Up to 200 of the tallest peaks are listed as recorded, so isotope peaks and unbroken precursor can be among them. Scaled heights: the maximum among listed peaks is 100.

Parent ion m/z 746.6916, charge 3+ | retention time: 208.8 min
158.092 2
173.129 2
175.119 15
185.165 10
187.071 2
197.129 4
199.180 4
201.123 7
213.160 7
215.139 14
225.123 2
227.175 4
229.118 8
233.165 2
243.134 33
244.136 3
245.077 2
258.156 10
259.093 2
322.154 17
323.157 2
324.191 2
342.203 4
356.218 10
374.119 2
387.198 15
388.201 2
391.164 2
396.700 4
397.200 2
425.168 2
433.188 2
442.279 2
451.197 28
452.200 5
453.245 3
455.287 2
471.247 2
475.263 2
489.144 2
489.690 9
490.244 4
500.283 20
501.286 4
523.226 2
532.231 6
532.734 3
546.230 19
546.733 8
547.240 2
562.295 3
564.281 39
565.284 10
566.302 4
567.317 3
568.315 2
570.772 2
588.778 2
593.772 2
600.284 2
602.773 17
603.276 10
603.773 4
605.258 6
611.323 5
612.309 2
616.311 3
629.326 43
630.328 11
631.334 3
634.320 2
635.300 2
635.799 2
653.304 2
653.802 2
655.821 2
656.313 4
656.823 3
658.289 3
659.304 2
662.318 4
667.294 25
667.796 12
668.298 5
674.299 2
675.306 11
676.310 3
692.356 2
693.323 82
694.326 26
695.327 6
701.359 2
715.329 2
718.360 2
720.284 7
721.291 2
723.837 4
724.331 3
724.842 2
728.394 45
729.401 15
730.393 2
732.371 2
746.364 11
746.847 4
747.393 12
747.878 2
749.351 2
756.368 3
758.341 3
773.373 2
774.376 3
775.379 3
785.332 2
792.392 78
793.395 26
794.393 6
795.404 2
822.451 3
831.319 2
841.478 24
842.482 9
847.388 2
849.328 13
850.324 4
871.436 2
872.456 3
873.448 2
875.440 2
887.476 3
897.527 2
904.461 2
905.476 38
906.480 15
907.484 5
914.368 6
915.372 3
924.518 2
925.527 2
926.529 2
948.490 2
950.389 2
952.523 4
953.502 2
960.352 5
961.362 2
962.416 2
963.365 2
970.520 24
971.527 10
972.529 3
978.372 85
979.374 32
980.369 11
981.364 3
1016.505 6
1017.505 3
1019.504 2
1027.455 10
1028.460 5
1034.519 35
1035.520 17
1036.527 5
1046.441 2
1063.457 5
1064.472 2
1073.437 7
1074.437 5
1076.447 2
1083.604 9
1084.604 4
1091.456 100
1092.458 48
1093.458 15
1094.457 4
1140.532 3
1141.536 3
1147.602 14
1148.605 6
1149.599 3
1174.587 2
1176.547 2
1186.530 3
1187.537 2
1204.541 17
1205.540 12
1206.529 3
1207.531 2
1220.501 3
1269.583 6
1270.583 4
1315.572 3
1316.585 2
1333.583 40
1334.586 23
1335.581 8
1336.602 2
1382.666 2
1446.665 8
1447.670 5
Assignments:
175.119: y1+
322.154: y2+
451.197: y3+
564.281: y4+
693.323: y5+
792.392: y6+
396.700: y6++
905.476: y7+
453.245: y7++
1034.519: y8+
1147.602: y9+
391.164: b3+
605.258: b5+
720.284: b6+
849.328: b7+
425.168: b7++
978.372: b8+
489.690: b8++
1091.456: b9+
546.230: b9++
1204.541: b10+
602.773: b10++
1333.583: b11+
667.294: b11++
1446.665: b12+
723.837: b12++
773.373: b13++
158.092: y1-NH3+
258.156: y2-CH4SO+
387.198: y3-CH4SO+
433.188: y3-H2O+
500.283: y4-CH4SO+
629.326: y5-CH4SO+
675.306: y5-H2O+
728.394: y6-CH4SO+
774.376: y6-H2O+
841.478: y7-CH4SO+
970.520: y8-CH4SO+
1016.505: y8-H2O+
1083.604: y9-CH4SO+
785.332: b7-CH4SO+
831.319: b7-H2O+
914.368: b8-CH4SO+
960.352: b8-H2O+
1027.455: b9-CH4SO+
1073.437: b9-H2O+
1186.530: b10-H2O+
593.772: b10-H2O++
1269.583: b11-CH4SO+
1315.572: b11-H2O+
658.289: b11-H2O++
1382.666: b12-CH4SO+
715.329: b12-NH3++
1063.457: a9+
1176.547: a10+
185.165: LV-CO internal
199.180: IL-CO internal
201.123: VE-CO internal
213.160: LV internal
215.139: EI-CO internal
225.123: EI-H2O internal
227.175: IL internal
229.118: VE internal
243.134: EI internal
245.077: DE internal
259.093: EE internal
324.191: ELV-H2O internal
342.203: ELV internal
356.218: EIL internal
374.119: DEE internal
455.287: LELV internal
471.247: ELVE internal
489.144: DDEE internal
244.136: EI internal 13C
323.157: y2+ 13C
388.201: y3-CH4SO+ 13C
397.200: y6++ 13C
452.200: y3+ 13C
501.286: y4-CH4SO+ 13C
546.733: b9++ 13C
565.284: y4+ 13C
603.276: b10++ 13C
603.773: b10++ 13C2
630.328: y5-CH4SO+ 13C
631.334: y5-CH4SO+ 13C2
667.796: b11++ 13C
668.298: b11++ 13C2
676.310: y5-H2O+ 13C
694.326: y5+ 13C
695.327: y5+ 13C2
721.291: b6+ 13C
729.401: y6-CH4SO+ 13C
775.379: y6-H2O+ 13C
793.395: y6+ 13C
794.393: y6+ 13C2
795.404: y6+ 13C3
842.482: y7-CH4SO+ 13C
850.324: b7+ 13C
906.480: y7+ 13C
907.484: y7+ 13C2
915.372: b8-CH4SO+ 13C
961.362: b8-H2O+ 13C
971.527: y8-CH4SO+ 13C
972.529: y8-CH4SO+ 13C2
979.374: b8+ 13C
980.369: b8+ 13C2
981.364: b8+ 13C3
1017.505: y8-H2O+ 13C
1028.460: b9-CH4SO+ 13C
1035.520: y8+ 13C
1036.527: y8+ 13C2
1074.437: b9-H2O+ 13C
1084.604: y9-CH4SO+ 13C
1092.458: b9+ 13C
1093.458: b9+ 13C2
1094.457: b9+ 13C3
1148.605: y9+ 13C
1149.599: y9+ 13C2
1187.537: b10-H2O+ 13C
1205.540: b10+ 13C
1270.583: b11-CH4SO+ 13C
1316.585: b11-H2O+ 13C
1334.586: b11+ 13C
1335.581: b11+ 13C2
1447.670: b12+ 13C
Peptide candidates:
- KDM[+15.9949]VDDEEILELVELEM[+15.9949]R | 0.99
Modifications: oxidation on M3 and oxidation on M17
Mass error: +3.9 ppm
Explained intensity: 88%
Measured neutral mass: 2237.053 Da
Residues the ladder does not order: K1-M3, V4-D5

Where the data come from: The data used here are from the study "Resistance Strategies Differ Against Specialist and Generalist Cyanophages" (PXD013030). Conditions of this sample: organism: Synechococcus; treatment: cyanophage infection. Peptides were produced with trypsin as the protease. Tandem mass spectra were obtained on Q Exactive by means of HCD fragmentation.